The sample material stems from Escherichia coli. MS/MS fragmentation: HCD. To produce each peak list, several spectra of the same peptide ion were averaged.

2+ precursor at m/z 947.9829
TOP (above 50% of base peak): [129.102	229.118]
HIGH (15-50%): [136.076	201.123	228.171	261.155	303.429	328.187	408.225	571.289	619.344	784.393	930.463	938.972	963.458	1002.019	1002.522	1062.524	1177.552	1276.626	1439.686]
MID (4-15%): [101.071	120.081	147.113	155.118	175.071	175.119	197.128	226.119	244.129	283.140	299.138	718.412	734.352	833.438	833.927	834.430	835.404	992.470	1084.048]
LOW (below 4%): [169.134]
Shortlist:
1. DLVKYVDVGATYYFNK	confident
Molecular formula: C90H131N19O26
Intensity explained: 75%
Bonds covered: 13 of 15
Order not shown by the fragments: D1-L2, G9-A10
Peak identities: 129.10 (y1-H2O+), 229.12 (b2+), 136.08 (immonium Y), 1439.69 (y12+), 963.46 (y8+), 1276.63 (y11+), 1177.55 (y10+), 201.12 (a2+), 619.34 (b5+), 328.19 (b3+), 261.16 (y2+), 784.39 (y13++), 938.97 (precursor-H2O++), 408.23 (y3+), 228.17 (VK internal), 571.29 (y4+), 1062.52 (y9+), 834.43 (y14++ iso1), 734.35 (y5+), 147.11 (y1+), 718.41 (b6+), 833.44 (b7+), 835.40 (y6+), 120.08 (immonium F), 833.93 (y14++), 244.13 (y2-NH3+)